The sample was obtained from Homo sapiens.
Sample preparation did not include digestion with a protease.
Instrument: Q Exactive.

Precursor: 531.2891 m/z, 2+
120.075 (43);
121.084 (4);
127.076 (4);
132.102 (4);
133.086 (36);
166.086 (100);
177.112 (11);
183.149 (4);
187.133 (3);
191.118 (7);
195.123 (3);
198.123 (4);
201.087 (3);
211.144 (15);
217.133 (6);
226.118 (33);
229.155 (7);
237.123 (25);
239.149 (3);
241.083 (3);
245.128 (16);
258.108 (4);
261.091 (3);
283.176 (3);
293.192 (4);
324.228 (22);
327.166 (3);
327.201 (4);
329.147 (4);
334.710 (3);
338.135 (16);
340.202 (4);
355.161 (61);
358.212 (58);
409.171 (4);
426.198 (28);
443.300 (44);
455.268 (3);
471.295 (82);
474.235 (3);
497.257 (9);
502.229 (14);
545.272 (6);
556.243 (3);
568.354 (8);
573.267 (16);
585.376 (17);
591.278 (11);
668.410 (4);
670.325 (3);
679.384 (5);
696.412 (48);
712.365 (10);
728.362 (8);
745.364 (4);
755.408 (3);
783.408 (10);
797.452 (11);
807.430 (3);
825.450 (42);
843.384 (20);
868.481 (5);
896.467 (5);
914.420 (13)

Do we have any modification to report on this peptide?
No.

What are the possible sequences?
#1 FPLIPQEAF	very high, 99%

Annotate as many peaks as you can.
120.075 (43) [?];
121.084 (4) [?];
127.076 (4) [?];
132.102 (4) [?];
133.086 (36) [?];
166.086 (100) [y1];
177.112 (11) [?];
183.149 (4) [int. PL-CO];
187.133 (3) [?];
191.118 (7) [?];
195.123 (3) [?];
198.123 (4) [int. PQ-CO];
201.087 (3) [int. EA];
211.144 (15) [int. PL];
217.133 (6) [a2];
226.118 (33) [int. PQ];
229.155 (7) [?];
237.123 (25) [y2];
239.149 (3) [?];
241.083 (3) [?];
245.128 (16) [b2];
258.108 (4) [int. QE];
261.091 (3) [?];
283.176 (3) [?];
293.192 (4) [?];
324.228 (22) [int. PLI];
327.166 (3) [?];
327.201 (4) [?];
329.147 (4) [int. QEA];
334.710 (3) [?];
338.135 (16) [?];
340.202 (4) [b3-H2O];
355.161 (61) [int. PQE];
358.212 (58) [b3];
409.171 (4) [?];
426.198 (28) [int. PQEA];
443.300 (44) [a4];
455.268 (3) [?];
471.295 (82) [b4];
474.235 (3) [?];
497.257 (9) [?];
502.229 (14) [?];
545.272 (6) [?];
556.243 (3) [?];
568.354 (8) [b5];
573.267 (16) [y5-H2O];
585.376 (17) [?];
591.278 (11) [y5];
668.410 (4) [a6];
670.325 (3) [?];
679.384 (5) [b6-NH3];
696.412 (48) [b6];
712.365 (10) [?];
728.362 (8) [?];
745.364 (4) [?];
755.408 (3) [?];
783.408 (10) [?];
797.452 (11) [a7];
807.430 (3) [?];
825.450 (42) [b7];
843.384 (20) [?];
868.481 (5) [?];
896.467 (5) [?];
914.420 (13) [?]

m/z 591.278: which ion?
The ion y5 accounts for m/z 591.278: the last 5 residues (PQEAF), charge 1+.

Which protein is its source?
Cap-specific mRNA (nucleoside-2'-O-)-methyltransferase 2 (CMTR2, Q8IYT2), residues 125 to 133.

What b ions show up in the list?
b2, b3, b4, b5, b6 and b7.

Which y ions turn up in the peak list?
y1, y2 and y5.